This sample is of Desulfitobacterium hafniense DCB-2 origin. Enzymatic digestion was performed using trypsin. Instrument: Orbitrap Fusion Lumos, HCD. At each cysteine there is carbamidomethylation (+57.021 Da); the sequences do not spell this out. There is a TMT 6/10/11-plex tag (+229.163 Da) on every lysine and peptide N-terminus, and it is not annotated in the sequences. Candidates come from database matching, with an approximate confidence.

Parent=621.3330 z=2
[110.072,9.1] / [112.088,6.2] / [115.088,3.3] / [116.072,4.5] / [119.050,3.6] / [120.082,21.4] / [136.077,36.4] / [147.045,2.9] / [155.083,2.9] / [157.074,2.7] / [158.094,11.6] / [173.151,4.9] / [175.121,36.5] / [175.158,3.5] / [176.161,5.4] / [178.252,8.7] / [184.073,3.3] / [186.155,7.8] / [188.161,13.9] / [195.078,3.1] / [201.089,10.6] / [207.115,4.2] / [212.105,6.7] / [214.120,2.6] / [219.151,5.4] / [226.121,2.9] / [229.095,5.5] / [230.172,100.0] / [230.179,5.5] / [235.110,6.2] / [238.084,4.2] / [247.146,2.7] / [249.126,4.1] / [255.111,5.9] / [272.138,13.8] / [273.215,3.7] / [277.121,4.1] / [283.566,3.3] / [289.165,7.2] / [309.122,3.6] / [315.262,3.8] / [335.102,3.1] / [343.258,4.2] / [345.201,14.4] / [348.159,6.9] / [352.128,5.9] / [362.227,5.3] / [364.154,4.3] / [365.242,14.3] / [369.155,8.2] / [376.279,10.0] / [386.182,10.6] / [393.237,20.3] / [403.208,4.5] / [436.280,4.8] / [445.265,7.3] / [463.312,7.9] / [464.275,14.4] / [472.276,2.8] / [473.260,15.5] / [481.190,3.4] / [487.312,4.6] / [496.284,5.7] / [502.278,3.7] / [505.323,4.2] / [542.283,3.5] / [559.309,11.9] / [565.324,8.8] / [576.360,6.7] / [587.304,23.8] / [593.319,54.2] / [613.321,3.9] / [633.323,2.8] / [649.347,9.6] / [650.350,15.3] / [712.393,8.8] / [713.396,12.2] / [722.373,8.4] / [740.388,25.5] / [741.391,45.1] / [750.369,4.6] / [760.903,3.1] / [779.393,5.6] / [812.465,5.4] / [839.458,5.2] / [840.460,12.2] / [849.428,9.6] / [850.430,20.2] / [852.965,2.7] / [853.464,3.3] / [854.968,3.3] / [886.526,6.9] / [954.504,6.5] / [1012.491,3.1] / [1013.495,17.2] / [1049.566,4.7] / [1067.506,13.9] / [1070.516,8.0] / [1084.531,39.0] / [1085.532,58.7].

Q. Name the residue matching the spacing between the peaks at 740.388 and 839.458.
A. The observed gap, 99.070, agrees with the residue mass of valine (V), 99.068.

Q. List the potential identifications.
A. YAEFVNNR
P(correct): 0.99
Not ruled out: -

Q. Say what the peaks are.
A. 230.172 tag ion | 593.319 b(3) | 175.121 y(1) | 136.077 imm Y | 740.388 b(4) | 120.082 imm F | 393.237 b(1) | 464.275 b(2) | 365.242 a(1) | 272.138 y(2)-NH3 | 158.094 y(1)-NH3 | 386.182 y(3)-NH3 | 649.347 y(5) | 849.428 y(7) | 565.324 a(3) | 712.393 a(4) | 722.373 b(4)-H2O | 289.165 y(2) | 348.159 int(AEF) | 112.088 imm R-NH3 | 839.458 b(5) | 436.280 a(2) | 403.208 y(3) | 502.278 y(4)

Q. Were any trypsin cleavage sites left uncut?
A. None were missed.

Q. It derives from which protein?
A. Alkyl hydroperoxide reductase F subunit (Dhaf_0477, B8FTZ5), residues 213 to 220.

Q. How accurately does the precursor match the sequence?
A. Referenced to the computed m/z of 621.3274, the error is +8.9 ppm.

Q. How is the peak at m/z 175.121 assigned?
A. The identity of the m/z 175.121 peak is y(1): the last residue (R), charge 1+.